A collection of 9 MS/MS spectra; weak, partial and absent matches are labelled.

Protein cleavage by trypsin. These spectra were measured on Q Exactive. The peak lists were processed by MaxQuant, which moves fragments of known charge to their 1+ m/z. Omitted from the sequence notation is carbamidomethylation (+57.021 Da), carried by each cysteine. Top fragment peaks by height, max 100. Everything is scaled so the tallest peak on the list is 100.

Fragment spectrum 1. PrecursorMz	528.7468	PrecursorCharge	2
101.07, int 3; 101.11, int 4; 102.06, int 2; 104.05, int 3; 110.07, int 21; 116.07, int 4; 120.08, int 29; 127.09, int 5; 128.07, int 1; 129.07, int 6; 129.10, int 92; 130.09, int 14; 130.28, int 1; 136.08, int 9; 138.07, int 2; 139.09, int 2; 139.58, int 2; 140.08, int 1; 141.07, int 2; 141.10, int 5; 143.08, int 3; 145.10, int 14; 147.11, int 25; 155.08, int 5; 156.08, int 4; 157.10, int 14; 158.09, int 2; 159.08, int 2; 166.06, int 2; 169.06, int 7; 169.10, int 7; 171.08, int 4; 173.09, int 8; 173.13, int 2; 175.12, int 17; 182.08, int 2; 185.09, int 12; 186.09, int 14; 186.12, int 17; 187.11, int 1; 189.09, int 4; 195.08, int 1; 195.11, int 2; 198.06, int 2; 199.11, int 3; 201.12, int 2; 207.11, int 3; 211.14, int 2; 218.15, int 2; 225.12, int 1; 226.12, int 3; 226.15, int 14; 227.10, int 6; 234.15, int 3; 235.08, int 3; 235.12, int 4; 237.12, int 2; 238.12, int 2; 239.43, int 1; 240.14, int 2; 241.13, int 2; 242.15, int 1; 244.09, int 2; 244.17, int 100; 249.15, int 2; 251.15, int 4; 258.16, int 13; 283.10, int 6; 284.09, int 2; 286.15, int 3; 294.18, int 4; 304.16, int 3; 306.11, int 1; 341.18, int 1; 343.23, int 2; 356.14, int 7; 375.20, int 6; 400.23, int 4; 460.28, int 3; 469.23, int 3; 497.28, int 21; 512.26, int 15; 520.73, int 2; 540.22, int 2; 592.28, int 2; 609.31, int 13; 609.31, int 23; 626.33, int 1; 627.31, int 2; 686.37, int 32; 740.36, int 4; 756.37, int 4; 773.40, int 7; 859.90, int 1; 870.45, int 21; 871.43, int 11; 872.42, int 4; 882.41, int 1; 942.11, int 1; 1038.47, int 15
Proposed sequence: QGDFPHAER [secure, 98%]
Chemical formula: C45H65N15O15; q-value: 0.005
Matched peaks: 175.12 (y1), 304.16 (y2), 375.20 (y3), 512.26 (y4), 609.31 (y5), 186.09 (b2), 286.15 (y2-H2O), 169.06 (b2-NH3), 283.10 (b3-H2O), 284.09 (b3-NH3), 101.07 (a1), 158.09 (a2), 102.06 (imm(E)), 110.07 (imm(H)), 120.08 (imm(F))

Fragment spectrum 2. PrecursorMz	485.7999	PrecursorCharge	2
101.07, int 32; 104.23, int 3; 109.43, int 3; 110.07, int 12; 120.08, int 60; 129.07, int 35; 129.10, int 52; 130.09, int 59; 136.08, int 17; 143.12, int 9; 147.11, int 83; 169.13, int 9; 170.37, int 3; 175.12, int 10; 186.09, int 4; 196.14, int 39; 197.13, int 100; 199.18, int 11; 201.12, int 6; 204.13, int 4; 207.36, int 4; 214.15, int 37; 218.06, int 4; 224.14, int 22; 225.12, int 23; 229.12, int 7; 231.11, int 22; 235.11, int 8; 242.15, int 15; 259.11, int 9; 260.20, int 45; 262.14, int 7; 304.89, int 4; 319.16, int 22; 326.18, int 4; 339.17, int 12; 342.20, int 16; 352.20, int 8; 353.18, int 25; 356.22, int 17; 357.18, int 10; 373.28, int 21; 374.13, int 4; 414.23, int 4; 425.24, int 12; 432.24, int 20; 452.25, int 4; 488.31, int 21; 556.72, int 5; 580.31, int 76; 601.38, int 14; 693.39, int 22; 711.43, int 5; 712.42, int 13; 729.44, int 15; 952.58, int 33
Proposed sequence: QIQLDIIK [secure, 98%]
Chemical formula: C44H79N11O13; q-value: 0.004
Matched peaks: 147.11 (y1), 260.20 (y2), 373.28 (y3), 488.31 (y4), 601.38 (y5), 729.44 (y6), 242.15 (b2), 129.10 (y1-H2O), 130.09 (y1-NH3), 711.43 (y6-H2O), 712.42 (y6-NH3), 356.22 (y6-H2O++), 224.14 (b2-H2O), 225.12 (b2-NH3), 352.20 (b3-H2O), 353.18 (b3-NH3), 580.31 (b5-H2O), 693.39 (b6-H2O), 101.07 (a1), 214.15 (a2), 201.12 (internal LD-CO), 229.12 (internal LD), 342.20 (internal LDI), 357.18 (internal QLD)

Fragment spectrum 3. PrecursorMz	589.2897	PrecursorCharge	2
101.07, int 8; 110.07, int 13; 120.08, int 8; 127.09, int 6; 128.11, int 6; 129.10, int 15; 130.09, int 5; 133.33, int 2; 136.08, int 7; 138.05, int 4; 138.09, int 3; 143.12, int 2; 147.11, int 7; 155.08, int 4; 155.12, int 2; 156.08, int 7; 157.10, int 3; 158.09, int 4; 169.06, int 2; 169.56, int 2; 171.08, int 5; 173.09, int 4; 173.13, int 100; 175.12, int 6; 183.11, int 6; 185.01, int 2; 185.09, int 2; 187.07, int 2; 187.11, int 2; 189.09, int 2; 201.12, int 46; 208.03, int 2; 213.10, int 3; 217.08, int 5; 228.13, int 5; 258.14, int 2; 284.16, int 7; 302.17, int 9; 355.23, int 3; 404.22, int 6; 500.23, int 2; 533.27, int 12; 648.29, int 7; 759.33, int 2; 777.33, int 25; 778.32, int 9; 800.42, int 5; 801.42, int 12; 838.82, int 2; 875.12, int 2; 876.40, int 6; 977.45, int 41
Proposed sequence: ISTVEEQSER [favoured, 80%]
Matched peaks: 175.12 (y1), 648.29 (y5), 777.33 (y6), 876.40 (y7), 977.45 (y8), 201.12 (b2), 302.17 (b3), 158.09 (y1-NH3), 759.33 (y6-H2O), 183.11 (b2-H2O), 284.16 (b3-H2O), 173.13 (a2), 171.08 (internal ST-H2O), 189.09 (internal ST), 217.08 (internal SE), 101.07 (imm(Q))

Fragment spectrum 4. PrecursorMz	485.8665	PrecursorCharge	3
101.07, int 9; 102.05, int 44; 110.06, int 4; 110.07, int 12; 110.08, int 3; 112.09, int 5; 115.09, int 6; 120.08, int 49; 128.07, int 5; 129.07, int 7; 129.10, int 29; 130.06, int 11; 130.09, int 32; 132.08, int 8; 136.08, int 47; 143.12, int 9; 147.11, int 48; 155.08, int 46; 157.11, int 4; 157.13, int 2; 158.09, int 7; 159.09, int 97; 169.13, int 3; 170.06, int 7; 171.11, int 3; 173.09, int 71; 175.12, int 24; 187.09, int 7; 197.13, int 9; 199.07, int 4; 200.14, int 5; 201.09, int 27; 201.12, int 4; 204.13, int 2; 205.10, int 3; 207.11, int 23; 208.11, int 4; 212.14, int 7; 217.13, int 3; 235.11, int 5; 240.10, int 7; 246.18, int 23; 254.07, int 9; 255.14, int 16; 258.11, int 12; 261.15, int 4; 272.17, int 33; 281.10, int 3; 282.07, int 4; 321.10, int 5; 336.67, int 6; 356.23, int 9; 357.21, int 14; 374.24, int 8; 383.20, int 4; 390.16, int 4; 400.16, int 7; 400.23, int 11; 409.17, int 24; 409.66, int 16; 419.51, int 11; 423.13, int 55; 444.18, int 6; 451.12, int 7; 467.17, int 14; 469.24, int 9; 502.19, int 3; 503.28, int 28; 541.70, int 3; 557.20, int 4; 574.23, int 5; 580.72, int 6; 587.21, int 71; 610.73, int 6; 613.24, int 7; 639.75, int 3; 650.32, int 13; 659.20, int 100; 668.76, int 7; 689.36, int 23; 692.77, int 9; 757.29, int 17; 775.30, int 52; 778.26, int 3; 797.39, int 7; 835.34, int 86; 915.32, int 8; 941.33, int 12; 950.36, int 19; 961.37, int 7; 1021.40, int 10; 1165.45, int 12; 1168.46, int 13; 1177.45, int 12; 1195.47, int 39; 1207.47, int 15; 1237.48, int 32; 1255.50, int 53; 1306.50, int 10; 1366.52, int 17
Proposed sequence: no confident match

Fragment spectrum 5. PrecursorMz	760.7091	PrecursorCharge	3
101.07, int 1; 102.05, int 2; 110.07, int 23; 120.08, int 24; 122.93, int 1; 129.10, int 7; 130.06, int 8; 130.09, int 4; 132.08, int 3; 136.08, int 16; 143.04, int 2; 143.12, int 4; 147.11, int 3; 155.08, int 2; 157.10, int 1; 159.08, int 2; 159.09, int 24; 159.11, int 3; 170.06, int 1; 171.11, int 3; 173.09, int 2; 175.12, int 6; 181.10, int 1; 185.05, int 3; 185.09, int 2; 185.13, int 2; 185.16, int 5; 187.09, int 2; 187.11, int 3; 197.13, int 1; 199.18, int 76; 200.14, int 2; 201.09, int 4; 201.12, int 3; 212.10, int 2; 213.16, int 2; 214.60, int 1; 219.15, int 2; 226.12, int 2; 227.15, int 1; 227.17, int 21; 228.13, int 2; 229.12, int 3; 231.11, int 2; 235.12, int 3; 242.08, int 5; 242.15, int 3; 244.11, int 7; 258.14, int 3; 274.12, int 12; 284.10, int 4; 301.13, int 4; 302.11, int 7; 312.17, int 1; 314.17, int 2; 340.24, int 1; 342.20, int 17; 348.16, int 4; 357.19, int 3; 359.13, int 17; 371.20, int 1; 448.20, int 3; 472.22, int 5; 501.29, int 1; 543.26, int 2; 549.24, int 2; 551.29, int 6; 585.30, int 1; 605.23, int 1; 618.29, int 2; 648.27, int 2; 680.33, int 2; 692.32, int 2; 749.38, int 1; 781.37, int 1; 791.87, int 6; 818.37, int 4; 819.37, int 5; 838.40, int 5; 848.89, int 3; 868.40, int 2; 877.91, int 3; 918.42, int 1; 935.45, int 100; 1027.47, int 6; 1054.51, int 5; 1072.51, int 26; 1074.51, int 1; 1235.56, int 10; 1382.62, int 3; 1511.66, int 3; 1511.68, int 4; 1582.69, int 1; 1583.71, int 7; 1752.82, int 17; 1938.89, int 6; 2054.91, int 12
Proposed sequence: no confident match

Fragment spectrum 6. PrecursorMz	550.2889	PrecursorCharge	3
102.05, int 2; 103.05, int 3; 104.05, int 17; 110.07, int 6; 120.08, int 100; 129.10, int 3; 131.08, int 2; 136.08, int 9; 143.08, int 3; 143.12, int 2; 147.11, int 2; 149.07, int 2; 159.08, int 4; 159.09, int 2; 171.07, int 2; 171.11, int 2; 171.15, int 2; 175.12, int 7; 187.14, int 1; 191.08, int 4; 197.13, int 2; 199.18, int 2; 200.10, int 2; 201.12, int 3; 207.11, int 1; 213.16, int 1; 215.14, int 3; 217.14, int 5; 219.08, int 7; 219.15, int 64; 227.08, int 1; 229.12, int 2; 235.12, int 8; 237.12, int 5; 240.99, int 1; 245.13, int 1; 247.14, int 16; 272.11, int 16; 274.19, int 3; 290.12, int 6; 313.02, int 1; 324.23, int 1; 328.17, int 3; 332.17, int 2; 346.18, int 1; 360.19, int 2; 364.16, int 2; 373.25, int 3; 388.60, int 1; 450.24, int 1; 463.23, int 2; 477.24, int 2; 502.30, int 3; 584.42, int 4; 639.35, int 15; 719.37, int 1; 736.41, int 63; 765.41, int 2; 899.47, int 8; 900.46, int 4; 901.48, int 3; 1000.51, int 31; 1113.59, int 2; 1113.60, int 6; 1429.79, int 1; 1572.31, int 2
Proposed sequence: none found

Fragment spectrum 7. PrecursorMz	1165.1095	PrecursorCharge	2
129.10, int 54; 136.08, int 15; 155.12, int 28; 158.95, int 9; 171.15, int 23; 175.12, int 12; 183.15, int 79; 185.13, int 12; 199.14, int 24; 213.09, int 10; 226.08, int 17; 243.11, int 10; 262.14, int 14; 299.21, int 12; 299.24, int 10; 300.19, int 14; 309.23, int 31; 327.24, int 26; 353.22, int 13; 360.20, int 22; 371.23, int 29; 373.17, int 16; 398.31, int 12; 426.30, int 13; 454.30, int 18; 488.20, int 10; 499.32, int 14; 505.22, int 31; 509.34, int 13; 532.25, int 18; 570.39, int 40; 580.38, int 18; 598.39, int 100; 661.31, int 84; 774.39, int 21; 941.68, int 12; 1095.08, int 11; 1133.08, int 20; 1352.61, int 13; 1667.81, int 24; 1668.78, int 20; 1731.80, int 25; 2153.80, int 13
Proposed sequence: KGTVIVRESNEVENVSDALNR [uncertain, 45%]
Matched peaks: 175.12 (y1), 1731.80 (y15), 499.32 (b5), 598.39 (b6), 580.38 (b6-H2O), 570.39 (a6)

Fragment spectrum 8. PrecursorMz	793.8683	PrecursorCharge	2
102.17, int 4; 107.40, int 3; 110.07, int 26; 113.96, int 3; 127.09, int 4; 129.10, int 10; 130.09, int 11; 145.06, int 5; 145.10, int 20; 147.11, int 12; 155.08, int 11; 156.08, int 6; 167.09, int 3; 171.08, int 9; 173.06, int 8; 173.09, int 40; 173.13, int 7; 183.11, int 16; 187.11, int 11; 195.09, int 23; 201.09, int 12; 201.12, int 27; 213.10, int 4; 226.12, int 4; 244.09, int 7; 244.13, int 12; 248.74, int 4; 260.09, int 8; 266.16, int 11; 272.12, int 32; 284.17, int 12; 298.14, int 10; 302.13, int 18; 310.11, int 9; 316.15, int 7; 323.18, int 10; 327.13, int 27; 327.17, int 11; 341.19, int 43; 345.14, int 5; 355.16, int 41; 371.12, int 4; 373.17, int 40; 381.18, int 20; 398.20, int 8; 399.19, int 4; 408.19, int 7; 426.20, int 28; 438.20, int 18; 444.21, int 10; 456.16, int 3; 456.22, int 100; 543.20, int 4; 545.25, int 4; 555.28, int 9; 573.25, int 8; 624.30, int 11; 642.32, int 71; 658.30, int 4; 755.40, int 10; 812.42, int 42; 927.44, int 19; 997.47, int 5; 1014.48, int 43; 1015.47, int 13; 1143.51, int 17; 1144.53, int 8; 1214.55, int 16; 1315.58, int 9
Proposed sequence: SLADGEYEEVAFEK [outside chance, 30%]
Matched peaks: 147.11 (y1), 1014.48 (y8), 1143.51 (y9), 1315.58 (y11), 658.30 (y11++), 201.12 (b2), 444.21 (b5), 573.25 (b6), 129.10 (y1-H2O), 130.09 (y1-NH3), 997.47 (y8-NH3), 183.11 (b2-H2O), 426.20 (b5-H2O), 173.13 (a2)

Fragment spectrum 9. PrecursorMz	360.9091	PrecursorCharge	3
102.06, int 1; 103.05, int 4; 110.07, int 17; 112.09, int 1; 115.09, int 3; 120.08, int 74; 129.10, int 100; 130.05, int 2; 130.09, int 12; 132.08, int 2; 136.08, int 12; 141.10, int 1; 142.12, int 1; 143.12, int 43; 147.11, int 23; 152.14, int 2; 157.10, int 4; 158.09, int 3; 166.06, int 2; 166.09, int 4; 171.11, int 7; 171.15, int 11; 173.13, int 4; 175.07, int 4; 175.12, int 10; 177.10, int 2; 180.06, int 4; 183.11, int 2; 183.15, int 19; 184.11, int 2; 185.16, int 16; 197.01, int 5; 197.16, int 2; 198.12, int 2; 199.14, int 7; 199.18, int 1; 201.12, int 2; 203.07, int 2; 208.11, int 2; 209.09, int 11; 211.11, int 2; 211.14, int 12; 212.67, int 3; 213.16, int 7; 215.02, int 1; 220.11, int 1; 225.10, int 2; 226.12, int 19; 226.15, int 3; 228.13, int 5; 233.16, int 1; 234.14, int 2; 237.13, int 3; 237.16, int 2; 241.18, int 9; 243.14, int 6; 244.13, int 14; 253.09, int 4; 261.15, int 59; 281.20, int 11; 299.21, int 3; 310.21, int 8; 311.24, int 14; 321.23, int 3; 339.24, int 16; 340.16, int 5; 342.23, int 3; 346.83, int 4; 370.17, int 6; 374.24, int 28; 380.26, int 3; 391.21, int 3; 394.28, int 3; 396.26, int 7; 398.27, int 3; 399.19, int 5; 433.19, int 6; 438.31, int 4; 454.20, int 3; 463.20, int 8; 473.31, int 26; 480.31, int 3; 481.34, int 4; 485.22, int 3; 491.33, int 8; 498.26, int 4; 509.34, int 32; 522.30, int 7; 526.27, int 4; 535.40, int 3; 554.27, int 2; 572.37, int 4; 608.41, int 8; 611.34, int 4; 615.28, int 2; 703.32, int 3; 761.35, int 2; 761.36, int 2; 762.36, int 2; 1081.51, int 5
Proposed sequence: GLKPIVVINK [secure, 99%]
Chemical formula: C51H93N13O12; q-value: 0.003
Matched peaks: 147.11 (y1), 261.15 (y2), 374.24 (y3), 473.31 (y4), 237.16 (y4++), 572.37 (y5), 171.11 (b2), 299.21 (b3), 396.26 (b4), 509.34 (b5), 608.41 (b6), 129.10 (y1-H2O), 130.09 (y1-NH3), 243.14 (y2-H2O), 244.13 (y2-NH3), 281.20 (b3-H2O), 141.10 (b3-H2O++), 491.33 (b5-H2O), 143.12 (a2), 310.21 (internal PIV), 339.24 (internal LKP), 438.31 (internal KPIV)